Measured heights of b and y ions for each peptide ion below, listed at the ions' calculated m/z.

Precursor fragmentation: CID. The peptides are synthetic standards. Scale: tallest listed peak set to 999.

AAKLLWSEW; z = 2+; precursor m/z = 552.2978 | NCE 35
[205.10,276] y1
[271.18,61] b3
[334.14,50] y2
[342.22,1] b6(2+)
[384.26,157] b4
[421.17,405] y3
[450.25,17] b8(2+)
[481.26,20] y7(2+)
[497.34,999] b5
[516.78,11] y8(2+)
[607.25,865] y4
[683.42,778] b6
[720.34,151] y5
[770.46,97] b7
[833.42,195] y6
[899.50,480] b8
[961.51,95] y7
[1032.55,3] y8

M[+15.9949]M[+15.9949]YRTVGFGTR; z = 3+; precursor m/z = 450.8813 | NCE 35
[138.59,4] y2(2+)
[167.10,9] y3(2+)
[175.12,42] y1
[240.63,66] y4(2+)
[269.14,43] y5(2+)
[276.17,36] y2
[295.08,66] b2
[307.62,81] b4(2+)
[318.68,9] y6(2+)
[333.19,278] y3
[358.15,204] b5(2+)
[369.20,28] y7(2+)
[407.68,318] b6(2+)
[436.19,259] b7(2+)
[447.25,2] y8(2+)
[458.14,12] b3
[480.26,149] y4
[509.73,57] b8(2+)
[528.78,360] y9(2+)
[537.28,999] y5
[538.24,347] b9(2+)
[588.76,34] b10(2+)
[602.30,158] y10(2+)
[614.24,25] b4
[636.35,53] y6
[715.29,80] b5
[737.39,27] y7
[814.36,27] b6
[871.38,20] b7
[1075.47,1] b9

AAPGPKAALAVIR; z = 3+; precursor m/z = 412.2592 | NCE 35
[143.08,117] b2
[175.12,21] y1
[194.14,25] y3(2+)
[229.66,57] y4(2+)
[240.13,10] b3
[261.66,5] b6(2+)
[286.20,55] y5(2+)
[288.20,98] y2
[297.16,17] b4
[297.17,17] b7(2+)
[321.72,7] y6(2+)
[332.69,45] b8(2+)
[357.24,9] y7(2+)
[387.27,189] y3
[389.23,294] b9(2+)
[394.21,63] b5
[421.28,2] y8(2+)
[424.75,122] b10(2+)
[458.31,186] y4
[469.81,26] y9(2+)
[474.29,96] b11(2+)
[498.32,29] y10(2+)
[522.30,12] b6
[530.83,20] b12(2+)
[546.85,999] y11(2+)
[571.39,27] y5
[582.37,11] y12(2+)
[593.34,7] b7
[642.43,3] y6
[664.38,43] b8
[713.47,2] y7
[777.46,38] b9
[848.50,17] b10
[947.57,1] b11

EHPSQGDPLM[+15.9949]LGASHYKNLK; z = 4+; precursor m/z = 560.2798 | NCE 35
[168.12,1] y4(3+)
[222.47,1] y5(3+)
[226.10,3] b4(2+)
[260.20,4] y2
[267.11,36] b2
[268.16,7] y6(3+)
[290.13,9] b5(2+)
[297.17,2] y7(3+)
[333.20,7] y5(2+)
[339.85,8] y9(3+)
[364.16,5] b3
[374.24,8] y3
[376.15,127] b7(2+)
[377.55,15] y10(3+)
[424.68,77] b8(2+)
[426.56,79] y11(3+)
[445.25,17] y7(2+)
[451.19,9] b4
[481.22,97] b9(2+)
[496.61,999] y13(3+)
[502.33,18] y4
[509.28,148] y9(2+)
[525.24,18] b15(3+)
[534.95,45] y14(3+)
[553.96,35] y15(3+)
[554.74,15] b10(2+)
[565.82,52] y10(2+)
[579.25,23] b5
[579.59,23] b16(3+)
[596.64,3] y16(3+)
[611.28,57] b11(2+)
[622.29,13] b17(3+)
[625.65,13] y17(3+)
[636.27,21] b6
[639.34,591] y11(2+)
[639.79,591] b12(2+)
[658.00,146] y18(3+)
[660.31,21] b18(3+)
[665.40,15] y5
[675.31,12] b13(2+)
[695.88,78] y12(2+)
[698.00,13] b19(3+)
[703.69,13] y19(3+)
[718.83,13] b14(2+)
[744.41,559] y13(2+)
[751.30,162] b7
[787.36,2] b15(2+)
[801.92,21] y14(2+)
[802.46,21] y6
[830.43,66] y15(2+)
[848.35,16] b8
[868.89,2] b16(2+)
[889.49,3] y7
[894.46,1] y16(2+)
[932.94,4] b17(2+)
[960.53,1] y8
[961.44,17] b9
[986.50,1] y18(2+)
[989.96,1] b18(2+)
[1017.55,1] y9
[1046.50,1] b19(2+)
[1108.47,2] b10

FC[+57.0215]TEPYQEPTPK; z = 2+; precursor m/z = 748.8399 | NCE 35
[244.17,24] y2
[308.11,175] b2
[345.21,6] y3
[350.19,1] y6(2+)
[409.15,54] b3
[442.27,60] y4
[480.25,53] y8(2+)
[538.20,152] b4
[544.77,2] y9(2+)
[571.31,81] y5
[595.29,8] y10(2+)
[635.25,5] b5
[675.31,63] y11(2+)
[699.37,40] y6
[798.31,17] b6
[862.43,29] y7
[926.37,60] b7
[959.48,999] y8
[1055.41,74] b8
[1088.53,177] y9
[1152.47,4] b9
[1189.57,481] y10
[1253.51,41] b10
[1349.60,2] y11
[1350.57,1] b11

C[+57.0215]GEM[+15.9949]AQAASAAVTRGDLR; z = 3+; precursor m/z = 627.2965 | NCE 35
[175.12,1] y1
[202.12,5] y3(2+)
[218.06,25] b2
[288.20,801] y2
[347.10,138] b3
[359.20,21] y6(2+)
[403.23,7] y3
[408.74,21] y7(2+)
[444.26,28] y8(2+)
[460.25,12] y4
[494.14,82] b4
[523.29,96] y10(2+)
[558.81,235] y11(2+)
[565.17,113] b5
[594.33,528] y12(2+)
[616.35,132] y5
[658.36,402] y13(2+)
[693.23,38] b6
[693.88,502] y14(2+)
[710.82,16] b14(2+)
[717.40,22] y6
[739.33,8] b15(2+)
[764.27,32] b7
[767.39,408] y15(2+)
[796.84,999] b16(2+)
[816.47,10] y7
[831.92,291] y16(2+)
[835.31,38] b8
[853.39,26] b17(2+)
[860.43,267] y17(2+)
[887.51,8] y8
[922.34,11] b9
[958.54,7] y9
[993.38,17] b10
[1045.57,7] y10
[1064.41,18] b11
[1116.61,2] y11
[1163.48,17] b12
[1264.53,5] b13
[1477.65,2] b15
[1533.78,1] y15

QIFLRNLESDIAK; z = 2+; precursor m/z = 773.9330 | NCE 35
[218.15,38] y2
[242.15,37] b2
[331.23,421] y3
[388.21,8] y7(2+)
[389.22,70] b3
[443.27,84] b7(2+)
[445.23,23] y8(2+)
[446.26,137] y4
[502.30,49] b4
[523.29,8] y9(2+)
[533.29,508] y5
[579.83,36] y10(2+)
[608.82,216] b10(2+)
[658.40,211] b5
[662.34,131] y6
[665.36,78] b11(2+)
[700.88,180] b12(2+)
[709.90,161] y12(2+)
[885.53,149] b7
[889.46,128] y8
[1014.57,531] b8
[1045.56,54] y9
[1101.61,121] b9
[1158.65,47] y10
[1216.63,999] b10
[1305.72,88] y11
[1329.72,468] b11
[1400.75,400] b12
[1418.80,86] y12

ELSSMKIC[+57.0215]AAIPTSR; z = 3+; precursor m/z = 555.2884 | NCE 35
[175.12,5] y1
[182.10,1] y3(2+)
[230.63,91] y4(2+)
[243.13,20] b2
[262.15,4] y2
[287.17,21] y5(2+)
[322.69,5] y6(2+)
[330.17,5] b3
[358.21,5] y7(2+)
[363.20,24] y3
[395.21,6] b7(2+)
[417.20,5] b4
[438.22,28] y8(2+)
[460.25,999] y4
[475.23,9] b8(2+)
[494.77,7] y9(2+)
[510.75,10] b9(2+)
[546.26,54] b10(2+)
[548.24,4] b5
[558.81,1] y10(2+)
[573.34,81] y5
[602.81,213] b11(2+)
[624.33,34] y11(2+)
[644.37,45] y6
[651.33,28] b12(2+)
[667.85,44] y12(2+)
[676.33,9] b6
[701.86,20] b13(2+)
[711.37,239] y13(2+)
[715.41,30] y7
[745.37,8] b14(2+)
[767.91,4] y14(2+)
[789.42,9] b7
[875.44,9] y8
[949.45,2] b8
[988.52,1] y9
[1020.49,1] b9
[1091.52,30] b10
[1116.62,1] y10
[1204.61,9] b11
[1247.66,1] y11

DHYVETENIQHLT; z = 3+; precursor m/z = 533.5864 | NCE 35
[208.58,1] b3(2+)
[233.15,21] y2
[249.64,8] y4(2+)
[253.09,29] b2
[258.12,3] b4(2+)
[306.18,66] y5(2+)
[322.64,13] b5(2+)
[370.21,258] y3
[373.16,41] b6(2+)
[416.16,25] b3
[427.72,23] y7(2+)
[437.68,186] b7(2+)
[478.25,64] y8(2+)
[498.27,739] y4
[515.22,125] b4
[542.77,170] y9(2+)
[551.25,999] b9(2+)
[592.30,4] y10(2+)
[611.35,188] y5
[615.28,149] b10(2+)
[644.27,197] b5
[673.83,13] y11(2+)
[683.80,247] b11(2+)
[725.39,359] y6
[740.35,558] b12(2+)
[745.32,107] b6
[854.44,21] y7
[874.36,163] b7
[955.48,8] y8
[988.40,282] b8
[1084.53,3] y9
[1101.48,8] b9
[1229.54,1] b10